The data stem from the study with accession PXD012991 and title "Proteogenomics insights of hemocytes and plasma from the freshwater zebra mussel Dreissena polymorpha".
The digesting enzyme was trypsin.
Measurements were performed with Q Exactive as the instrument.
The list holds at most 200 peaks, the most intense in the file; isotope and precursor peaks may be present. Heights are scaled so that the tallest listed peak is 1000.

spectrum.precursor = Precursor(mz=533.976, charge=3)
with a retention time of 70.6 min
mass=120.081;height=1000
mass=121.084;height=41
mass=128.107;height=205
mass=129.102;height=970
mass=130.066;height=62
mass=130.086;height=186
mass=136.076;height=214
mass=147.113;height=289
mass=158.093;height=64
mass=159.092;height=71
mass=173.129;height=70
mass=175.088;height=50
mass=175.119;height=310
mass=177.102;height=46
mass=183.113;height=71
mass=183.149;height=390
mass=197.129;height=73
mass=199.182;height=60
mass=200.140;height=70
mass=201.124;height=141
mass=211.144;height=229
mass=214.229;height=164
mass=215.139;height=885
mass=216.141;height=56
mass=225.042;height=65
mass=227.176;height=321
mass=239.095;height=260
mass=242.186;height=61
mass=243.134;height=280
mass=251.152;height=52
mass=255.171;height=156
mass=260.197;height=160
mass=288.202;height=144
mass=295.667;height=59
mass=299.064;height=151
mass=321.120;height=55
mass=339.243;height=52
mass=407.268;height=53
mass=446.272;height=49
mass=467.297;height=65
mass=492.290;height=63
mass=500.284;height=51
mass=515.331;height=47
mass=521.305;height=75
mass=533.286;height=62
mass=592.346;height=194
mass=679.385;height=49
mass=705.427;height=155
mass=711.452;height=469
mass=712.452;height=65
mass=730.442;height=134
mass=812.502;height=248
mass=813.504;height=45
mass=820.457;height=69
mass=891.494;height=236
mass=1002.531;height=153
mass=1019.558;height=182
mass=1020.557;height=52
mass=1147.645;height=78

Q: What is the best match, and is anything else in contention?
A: LEPLKQADLANFLK - 0.99

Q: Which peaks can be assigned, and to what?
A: 120.081 is immonium F, 121.084 is immonium F isotope, 129.102 is y1-H2O, 130.086 is y1-NH3, 147.113 is y1, 183.149 is int PL-CO, 211.144 is int PL, 215.139 is a2, 216.141 is a2 isotope, 242.186 is y2-H2O, 243.134 is b2, 260.197 is y2, 407.268 is y3, 467.297 is int PLKQ, 521.305 is y4, 592.346 is y5, 705.427 is y6, 820.457 is y7, 891.494 is y8, 1002.531 is y9-NH3, 1019.558 is y9, 1020.557 is y9 isotope, 1147.645 is y10

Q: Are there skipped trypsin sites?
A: The missed-cleavage count is 1, with no cut after K5.

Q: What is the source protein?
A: Peptidase M3A/M3B catalytic domain-containing protein (DPMN_137529, A0A9D4G236), residues 286 to 299.

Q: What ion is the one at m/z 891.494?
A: Ion: y8. m/z: 891.494. Corresponds to the last 8 residues (ADLANFLK), charge 1+.